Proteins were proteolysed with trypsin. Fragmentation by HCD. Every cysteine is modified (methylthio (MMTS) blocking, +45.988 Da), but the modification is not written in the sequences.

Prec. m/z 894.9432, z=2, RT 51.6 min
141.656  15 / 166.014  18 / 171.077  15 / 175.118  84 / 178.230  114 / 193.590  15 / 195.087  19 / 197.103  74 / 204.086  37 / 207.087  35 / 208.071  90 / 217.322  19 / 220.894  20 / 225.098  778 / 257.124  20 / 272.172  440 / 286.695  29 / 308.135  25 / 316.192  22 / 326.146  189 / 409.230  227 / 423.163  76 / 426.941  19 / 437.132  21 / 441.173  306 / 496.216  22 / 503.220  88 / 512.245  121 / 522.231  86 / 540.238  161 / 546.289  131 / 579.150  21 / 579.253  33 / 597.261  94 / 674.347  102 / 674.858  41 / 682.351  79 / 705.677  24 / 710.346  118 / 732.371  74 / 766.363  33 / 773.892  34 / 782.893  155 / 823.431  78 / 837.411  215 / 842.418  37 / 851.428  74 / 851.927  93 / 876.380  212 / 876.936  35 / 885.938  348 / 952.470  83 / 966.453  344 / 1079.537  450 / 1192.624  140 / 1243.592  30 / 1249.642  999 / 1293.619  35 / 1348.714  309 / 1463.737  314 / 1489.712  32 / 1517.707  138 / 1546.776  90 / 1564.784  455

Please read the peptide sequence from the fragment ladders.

Precursor m/z 894.9432 at 2+ works out to 1787.872 Da neutral mass.

Starting from water plus a proton (19.018), the y series reads from the C-terminus:
y1 175.118: +156.100 = R
y2 272.172: +97.054 = P
y3 409.230: +137.058 = H
y4 546.289: +137.059 = H
y5 674.347: +128.058 = Q
y6 837.411: +163.064 = Y
y7 966.453: +129.042 = E
y8 1079.537: +113.084 = L/I
y9 1192.624: +113.087 = L/I
y10 1249.642: +57.018 = G
y11 1348.714: +99.072 = V
y12 1463.737: +115.023 = D
y13 1564.784: +101.047 = T
From the last y ion to the intact peptide (MH+): 224.10 = possibly H + S (order not shown)

Start at 1.007 (a proton) and follow the b series from the N-terminus:
b2 225.098: +224.091 = possibly H + S (order not shown)
b3 326.146: +101.048 = T
b4 441.173: +115.027 = D
b5 540.238: +99.065 = V
b6 597.261: +57.023 = G
b7 710.346: +113.085 = L/I
b8 823.431: +113.085 = L/I
b9 952.470: +129.039 = E
b11 1243.592: +291.122 = possibly Q + Y (order not shown)
b13 1517.707: +274.115 = maybe H + H
The whole peptide (MH+ - H2O) lies 253.16 above the last b ion, matching possibly P + R (order not shown)

What the steps support is [224.091 Da]TDVGLLEYQHHPR; they leave the rest open. Leu and Ile weigh the same, so both are written L.

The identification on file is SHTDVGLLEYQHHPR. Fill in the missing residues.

224.091: SH, 224.091 by calculation
Peptide mass: 1787.870 Da (calculated).

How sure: 99%
Peak labels:
mz,ion
175.12,y1
272.17,y2
409.23,y3
546.29,y4
674.35,y5
837.41,y6
966.45,y7
1079.54,y8
1192.62,y9
1249.64,y10
1348.71,y11
674.86,y11++
1463.74,y12
732.37,y12++
1564.78,y13
782.89,y13++
851.43,y14++
225.10,b2
326.15,b3
441.17,b4
540.24,b5
597.26,b6
710.35,b7
823.43,b8
952.47,b9
1243.59,b11
1517.71,b13
1546.78,y13-H2O
773.89,y13-H2O++
842.42,y14-H2O++
207.09,b2-H2O
308.14,b3-H2O
423.16,b4-H2O
522.23,b5-H2O
579.25,b6-H2O
197.10,a2
512.25,a5
682.35,a7
1489.71,a13
885.94,precursor-H2O++
851.93,y14++ isotope